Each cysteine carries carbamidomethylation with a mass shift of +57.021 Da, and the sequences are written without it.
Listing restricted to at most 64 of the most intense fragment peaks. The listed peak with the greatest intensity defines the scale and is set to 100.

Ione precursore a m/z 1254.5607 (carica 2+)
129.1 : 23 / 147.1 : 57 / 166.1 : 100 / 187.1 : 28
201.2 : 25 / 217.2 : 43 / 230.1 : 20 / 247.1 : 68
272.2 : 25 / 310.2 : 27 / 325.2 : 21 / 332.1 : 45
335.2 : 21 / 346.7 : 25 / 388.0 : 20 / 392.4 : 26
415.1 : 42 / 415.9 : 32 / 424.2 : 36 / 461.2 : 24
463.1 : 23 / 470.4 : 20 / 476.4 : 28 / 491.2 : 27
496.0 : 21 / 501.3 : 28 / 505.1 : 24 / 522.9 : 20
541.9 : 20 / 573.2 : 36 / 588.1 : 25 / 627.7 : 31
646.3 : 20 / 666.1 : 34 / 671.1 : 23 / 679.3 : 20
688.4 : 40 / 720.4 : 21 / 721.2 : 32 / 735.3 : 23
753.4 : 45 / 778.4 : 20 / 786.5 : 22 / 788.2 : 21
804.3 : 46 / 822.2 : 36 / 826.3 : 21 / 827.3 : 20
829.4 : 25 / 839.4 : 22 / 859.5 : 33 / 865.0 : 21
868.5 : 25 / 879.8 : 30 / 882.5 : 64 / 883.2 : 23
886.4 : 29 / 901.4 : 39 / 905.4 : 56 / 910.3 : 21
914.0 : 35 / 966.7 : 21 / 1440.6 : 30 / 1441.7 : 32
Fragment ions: 147.1 is y1 +K; 310.2 is y2 +Y; 424.2 is y3 +N; 666.1 is y5 +NQ; 753.4 is y6 +S; 882.5 is y7 +E; 1440.6 is y12; 721.2 is y12 2+; 247.1 is b2 +VM[+15.9949]; 491.2 is b4 +PF; 679.3 is b6 +ST; 910.3 is b8 +AC; 129.1 is y1-H2O; 735.3 is y6-H2O; 463.1 is a4; 1441.7 is y12 13C
Candidate sequences:
1. VM[+15.9949]PFSTACGTPLSNFESNQNYK (confidence 0.99)
PTMs: oxidation on M2
Molecular formula: C108H162N28O37S2
Calculated monoisotopic mass: 2507.1097 Da
Error: -1.1 ppm
Matched intensity: 29%
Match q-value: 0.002
Precursor neutral mass: 2507.107 Da
Order not fixed by the main ion series: V1-M2, P3-F4, S5-T6, A7-C8, G9-T10, P11-F15, N18-Q19

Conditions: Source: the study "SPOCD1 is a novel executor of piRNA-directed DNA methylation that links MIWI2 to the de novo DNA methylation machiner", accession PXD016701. In terms of species, the sample is from Mus musculus. The proteins were cleaved with trypsin. The instrument in this experiment was Orbitrap Fusion Lumos; ions were fragmented by HCD. Expect fragment mass errors of up to 0.5 m/z.